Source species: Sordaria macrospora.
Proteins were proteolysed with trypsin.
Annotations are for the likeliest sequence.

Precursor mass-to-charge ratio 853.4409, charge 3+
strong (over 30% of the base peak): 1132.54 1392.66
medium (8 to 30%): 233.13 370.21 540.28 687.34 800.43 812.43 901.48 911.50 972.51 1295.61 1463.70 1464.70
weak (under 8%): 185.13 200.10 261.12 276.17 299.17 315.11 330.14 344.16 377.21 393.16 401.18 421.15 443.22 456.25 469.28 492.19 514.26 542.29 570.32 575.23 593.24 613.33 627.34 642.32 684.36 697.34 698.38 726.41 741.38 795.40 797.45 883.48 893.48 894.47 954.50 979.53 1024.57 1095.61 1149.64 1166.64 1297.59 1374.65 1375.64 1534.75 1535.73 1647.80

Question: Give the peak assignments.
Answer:
- y2 +TR, 276.17
- y3 +T, 377.21
- y4 +Y, 540.28
- y5 +F, 687.34
- y6 +I, 800.43
- y7 +T, 901.48
- y8 +A, 972.51
- y9 +C(cam), 1132.54
- y10 +Y, 1295.61
- y11 +P, 1392.66
- y12 +A, 1463.70
- b3 +VAQ, 299.17
- b4 +A, 370.21
- b5 +V, 469.28
- b6 +T, 570.32
- b7 +N, 684.36
- b8 +Q, 812.43
- b9 +V, 911.50
- b10 +L, 1024.57
- b11 +A, 1095.61
- b12 +A, 1166.64
- y8-H2O, 954.50
- y11-H2O, 1374.65
- y11-NH3, 1375.64
- b8-NH3, 795.40
- b9-H2O, 893.48
- b9-NH3, 894.47
- internal LA, 185.13
- internal AQ, 200.10
- internal PY-CO, 233.13
- internal PY, 261.12
- internal TNQ, 344.16
- internal PYC(cam), 421.15
- internal VTNQ, 443.22
- internal APYC(cam), 492.19
- internal PYC(cam)AT, 593.24
- y12 isotope, 1464.70

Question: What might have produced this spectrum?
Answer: VAQAVTNQVLAAPYC(cam)ATIFYTTR
Estimated confidence: very strong, 99%

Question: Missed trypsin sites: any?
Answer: No.

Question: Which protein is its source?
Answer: Aminotransferase (SMACR_01849, A0A8S9A0N3), residues 71 to 93.

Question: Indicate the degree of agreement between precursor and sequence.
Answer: We calculate m/z 853.4406, so the error is +0.4 ppm.